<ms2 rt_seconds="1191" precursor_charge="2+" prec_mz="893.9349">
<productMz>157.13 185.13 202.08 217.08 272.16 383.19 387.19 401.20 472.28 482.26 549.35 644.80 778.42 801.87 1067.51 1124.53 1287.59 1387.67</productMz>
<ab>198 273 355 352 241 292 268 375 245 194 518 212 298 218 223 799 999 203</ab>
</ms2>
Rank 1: ALSEVYGSSDGGDKFVR (0.99)
Chemical formula: C77H119N21O28; Monoisotopic mass: 1785.8533 Da; Mass error: +1.1 ppm; Explained intensity: 80%; Bond coverage: 8 of 16; Order not shown by the fragments: A1-L2, S8-D10, G11-D13, K14-R17
Peaks accounted for: {"a2": 157.13, "b2": 185.13, "internal SE": 217.08, "b3": 272.16, "b4-H2O": 383.19, "b4": 401.20, "b5-H2O": 482.26, "y4": 549.35, "y7": 778.42, "y15^2": 801.87, "y10": 1067.51, "y11": 1124.53, "y12": 1287.59}

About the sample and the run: Proteins were subjected to digestion with trypsin. Run on Orbitrap Astral.